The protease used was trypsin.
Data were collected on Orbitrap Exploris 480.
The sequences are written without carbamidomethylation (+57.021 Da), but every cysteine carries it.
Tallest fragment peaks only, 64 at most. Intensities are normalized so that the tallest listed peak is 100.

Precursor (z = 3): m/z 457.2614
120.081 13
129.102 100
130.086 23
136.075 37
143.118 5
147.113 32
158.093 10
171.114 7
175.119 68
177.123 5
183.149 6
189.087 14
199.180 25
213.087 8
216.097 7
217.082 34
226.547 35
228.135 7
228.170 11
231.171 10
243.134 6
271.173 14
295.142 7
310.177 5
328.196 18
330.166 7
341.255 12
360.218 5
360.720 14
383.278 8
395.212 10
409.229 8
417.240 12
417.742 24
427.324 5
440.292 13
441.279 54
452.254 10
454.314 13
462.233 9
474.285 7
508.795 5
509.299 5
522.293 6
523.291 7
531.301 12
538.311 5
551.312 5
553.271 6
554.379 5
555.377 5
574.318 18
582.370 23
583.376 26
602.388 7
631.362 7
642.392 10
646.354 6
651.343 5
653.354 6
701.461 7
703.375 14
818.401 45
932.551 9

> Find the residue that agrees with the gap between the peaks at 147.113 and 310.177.
A gap of 163.064 fits tyrosine (Y), residue mass 163.063.

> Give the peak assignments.
129.102 -> y1-H2O; 130.086 -> y1-NH3; 136.075 -> imm. Y; 147.113 -> y1; 310.177 -> y2; 360.218 -> b6^2+; 383.278 -> b3; 417.240 -> b7^2+; 454.314 -> b4; 522.293 -> b9-NH3^2+; 554.379 -> a5; 582.370 -> b5; 651.343 -> y5

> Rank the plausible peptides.
RIIAQHNLNYK, probability 99%

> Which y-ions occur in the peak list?
y1, y2 and y5.

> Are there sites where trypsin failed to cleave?
The enzyme failed to cut after R1, giving a count of 1.

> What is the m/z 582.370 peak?
m/z 582.370 is b5: the first 5 residues (RIIAQ), charge 1+.

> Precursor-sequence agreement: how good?
m/z calculated: 457.2615. Resulting error: -0.2 ppm.